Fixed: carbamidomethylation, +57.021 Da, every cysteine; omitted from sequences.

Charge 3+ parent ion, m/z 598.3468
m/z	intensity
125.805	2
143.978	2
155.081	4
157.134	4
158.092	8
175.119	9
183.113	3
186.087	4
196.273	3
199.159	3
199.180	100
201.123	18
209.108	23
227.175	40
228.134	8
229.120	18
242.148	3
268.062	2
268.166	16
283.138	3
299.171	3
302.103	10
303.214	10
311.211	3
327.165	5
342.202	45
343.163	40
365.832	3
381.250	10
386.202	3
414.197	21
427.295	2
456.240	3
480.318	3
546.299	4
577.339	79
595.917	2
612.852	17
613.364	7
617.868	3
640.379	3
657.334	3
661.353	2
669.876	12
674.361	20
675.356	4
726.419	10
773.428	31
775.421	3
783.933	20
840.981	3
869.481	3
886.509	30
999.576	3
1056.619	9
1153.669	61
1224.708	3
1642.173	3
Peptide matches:
1. LLDLNAPGIIVQNEKR (0.99)
Modified residues: none
Chemical formula: C79H137N23O24
Monoisotopic mass: 1792.0207 Da
Intensity explained: 86%
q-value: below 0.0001
Labelled peaks:
125.805	2	none
143.978	2	none
155.081	4	PG internal
157.134	4	none
158.092	8	y1-NH3+
175.119	9	y1+
183.113	3	none
186.087	4	NA internal
196.273	3	none
199.159	3	none
199.180	100	a2+
201.123	18	LD-CO internal
209.108	23	none
227.175	40	b2+
228.134	8	LN internal
229.120	18	LD internal
242.148	3	none
268.062	2	none
268.166	16	PGI internal
283.138	3	NAP internal
299.171	3	LNA internal
302.103	10	none
303.214	10	y2+
311.211	3	none
327.165	5	none
342.202	45	b3+
343.163	40	DLN internal
365.832	3	none
381.250	10	PGII internal
386.202	3	none
414.197	21	DLNA internal
427.295	2	none
456.240	3	none
480.318	3	PGIIV internal
546.299	4	y4+
577.339	79	y10++
595.917	2	none
612.852	17	y11++
613.364	7	none
617.868	3	none
640.379	3	none
657.334	3	y5-NH3+
661.353	2	none
669.876	12	y12++
674.361	20	y5+
675.356	4	none
726.419	10	y13++
773.428	31	y6+
775.421	3	y14-NH3++
783.933	20	y14++
840.981	3	none
869.481	3	y7-NH3+
886.509	30	y7+
999.576	3	none
1056.619	9	y9+
1153.669	61	y10+
1224.708	3	y11+
1642.173	3	none

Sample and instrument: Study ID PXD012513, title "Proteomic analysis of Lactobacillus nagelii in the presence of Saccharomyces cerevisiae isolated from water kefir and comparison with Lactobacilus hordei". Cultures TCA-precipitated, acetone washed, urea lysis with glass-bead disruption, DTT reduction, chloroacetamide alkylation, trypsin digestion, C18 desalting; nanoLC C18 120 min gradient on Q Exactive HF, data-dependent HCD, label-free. Sample conditions: organism: Liquorilactobacillus hordei; strain: TMW 1.1822; material: whole culture cells; treatment: none (single culture); time: 10 hour; medium: water kefir medium. Proteins were subjected to digestion with trypsin. Setup: Q Exactive HF, HCD.